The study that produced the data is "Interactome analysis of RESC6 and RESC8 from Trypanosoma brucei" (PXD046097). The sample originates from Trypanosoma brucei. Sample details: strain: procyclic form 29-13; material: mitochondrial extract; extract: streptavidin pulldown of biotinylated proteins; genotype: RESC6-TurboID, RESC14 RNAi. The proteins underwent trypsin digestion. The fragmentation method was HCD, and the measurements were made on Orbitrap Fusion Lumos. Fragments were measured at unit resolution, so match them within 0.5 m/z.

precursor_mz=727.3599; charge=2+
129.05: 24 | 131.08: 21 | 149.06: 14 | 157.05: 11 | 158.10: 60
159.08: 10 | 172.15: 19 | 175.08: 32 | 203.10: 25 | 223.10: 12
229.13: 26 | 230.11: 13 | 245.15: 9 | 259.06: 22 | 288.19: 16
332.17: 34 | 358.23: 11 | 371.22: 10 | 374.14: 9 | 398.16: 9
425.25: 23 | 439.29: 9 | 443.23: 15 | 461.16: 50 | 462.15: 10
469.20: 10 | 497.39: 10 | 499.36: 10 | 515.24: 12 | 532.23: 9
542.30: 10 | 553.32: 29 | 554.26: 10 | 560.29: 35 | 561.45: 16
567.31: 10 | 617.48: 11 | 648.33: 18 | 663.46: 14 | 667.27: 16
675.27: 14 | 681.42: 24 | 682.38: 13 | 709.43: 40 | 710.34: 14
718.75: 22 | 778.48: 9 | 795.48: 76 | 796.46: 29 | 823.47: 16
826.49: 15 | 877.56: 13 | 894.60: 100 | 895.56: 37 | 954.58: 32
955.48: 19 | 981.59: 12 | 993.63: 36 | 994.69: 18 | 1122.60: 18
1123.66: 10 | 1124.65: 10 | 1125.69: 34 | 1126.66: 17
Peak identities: 288.19 is y2 +LR | 425.25 is y3 +H | 553.32 is y4 +Q | 681.42 is y5 +Q | 795.48 is y6 +N | 894.60 is y7 +V | 993.63 is y8 +V | 497.39 is y8^2+ | 1122.60 is y9 +E | 203.10 is b2 +SD | 332.17 is b3 +E | 461.16 is b4 +E | 560.29 is b5 +V | 157.05 is y1-H2O | 158.10 is y1-NH3 | 663.46 is y5-H2O | 778.48 is y6-NH3 | 443.23 is b4-H2O | 542.30 is b5-H2O | 532.23 is a5 | 175.08 is a2 or y1 | 462.15 is b4 M+1 | 554.26 is y4 M+1 | 561.45 is b5 M+1 | 682.38 is y5 M+1 | 796.46 is y6 M+1 | 895.56 is y7 M+1 | 994.69 is y8 M+1 | 1123.66 is y9 M+1
Proposed peptides:
  SDEEVVNQQHLR | 99%
Modifications: none; Elemental formula: C59H96N20O23; Bonds covered: 9 of 11; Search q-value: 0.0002; Taxon: Trypanosoma brucei; Precursor neutral mass: 1452.705 Da